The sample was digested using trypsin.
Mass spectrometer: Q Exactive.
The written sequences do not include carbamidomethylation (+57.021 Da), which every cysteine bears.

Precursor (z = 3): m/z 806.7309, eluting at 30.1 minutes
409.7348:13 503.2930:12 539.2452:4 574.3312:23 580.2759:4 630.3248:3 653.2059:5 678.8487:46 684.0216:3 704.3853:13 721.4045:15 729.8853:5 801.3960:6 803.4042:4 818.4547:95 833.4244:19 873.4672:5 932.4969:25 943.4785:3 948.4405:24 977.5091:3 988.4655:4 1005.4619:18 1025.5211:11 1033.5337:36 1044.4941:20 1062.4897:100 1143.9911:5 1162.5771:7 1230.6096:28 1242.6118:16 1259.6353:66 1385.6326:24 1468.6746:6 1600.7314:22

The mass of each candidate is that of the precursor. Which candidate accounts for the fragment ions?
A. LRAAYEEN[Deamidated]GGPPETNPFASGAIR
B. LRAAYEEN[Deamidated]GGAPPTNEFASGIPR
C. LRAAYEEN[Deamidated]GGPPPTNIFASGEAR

The answer is A.

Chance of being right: 0.98
Peak labels:
mz,ion
1062.49,b10
818.45,y8
1259.64,y12
678.85,y13(2+)
1033.53,y10
932.50,y9
948.44,b8
1385.63,b13
574.33,y6
1600.73,b15
1044.49,b10-H2O
833.42,b7
1005.46,b9
1242.61,y12-NH3
721.40,y7
704.39,b6
409.73,y8(2+)
503.29,y5
1162.58,y11
1468.67,b14-H2O
539.25,int(PPETN)
580.28,b11(2+)
630.32,y12(2+)